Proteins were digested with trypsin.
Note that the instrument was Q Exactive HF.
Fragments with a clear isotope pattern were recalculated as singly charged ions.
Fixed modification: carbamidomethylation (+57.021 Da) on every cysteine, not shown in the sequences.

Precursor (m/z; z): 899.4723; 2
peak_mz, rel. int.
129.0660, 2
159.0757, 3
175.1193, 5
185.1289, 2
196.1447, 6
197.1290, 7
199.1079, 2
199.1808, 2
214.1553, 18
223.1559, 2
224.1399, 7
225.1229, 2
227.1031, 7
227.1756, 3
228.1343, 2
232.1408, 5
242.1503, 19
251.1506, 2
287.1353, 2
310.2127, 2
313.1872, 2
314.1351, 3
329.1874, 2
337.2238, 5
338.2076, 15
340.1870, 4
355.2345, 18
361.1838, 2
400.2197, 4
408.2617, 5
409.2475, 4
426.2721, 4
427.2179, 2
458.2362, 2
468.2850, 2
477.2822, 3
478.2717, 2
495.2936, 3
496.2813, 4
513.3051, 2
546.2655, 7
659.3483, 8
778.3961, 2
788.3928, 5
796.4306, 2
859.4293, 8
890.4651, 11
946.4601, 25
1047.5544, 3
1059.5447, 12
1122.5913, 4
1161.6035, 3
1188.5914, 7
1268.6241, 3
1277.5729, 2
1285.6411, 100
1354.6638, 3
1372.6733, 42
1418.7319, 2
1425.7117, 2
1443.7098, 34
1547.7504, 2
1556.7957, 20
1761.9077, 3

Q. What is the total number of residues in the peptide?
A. Peptide length = 17 residues.

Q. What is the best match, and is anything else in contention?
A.
- QLLASPEISAELGQEGR (prob. 99%)

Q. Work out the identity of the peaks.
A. internal AS 159.0757 | y1+ 175.1193 | internal LA 185.1289 | internal PE-CO 199.1079 | internal LL-CO 199.1808 | a2+ 214.1553 | b2-H2O+ 224.1399 | b2-NH3+ 225.1229 | internal PE 227.1031 | internal LL 227.1756 | y2+ 232.1408 | b2+ 242.1503 | internal SPE 314.1351 | b3-H2O+ 337.2238 | b3-NH3+ 338.2076 | internal PEI 340.1870 | b3+ 355.2345 | y3+ 361.1838 | b4-H2O+ 408.2617 | b4-NH3+ 409.2475 | b4+ 426.2721 | internal SPEI 427.2179 | b5-H2O+ 495.2936 | b5-NH3+ 496.2813 | b5+ 513.3051 | y5+ 546.2655 | y6+ 659.3483 | y7+ 788.3928 | y8+ 859.4293 | prec-H2O++ 890.4651 | y9+ 946.4601 | y10+ 1059.5447 | y11+ 1188.5914 | y12-NH3+ 1268.6241 | y12+ 1285.6411 | y13-H2O+ 1354.6638 | y13+ 1372.6733 | y14-H2O+ 1425.7117 | y14+ 1443.7098 | y15+ 1556.7957

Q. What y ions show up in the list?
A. y1, y2, y3, y5, y6, y7, y8, y9, y10, y11, y12, y13, y14 and y15.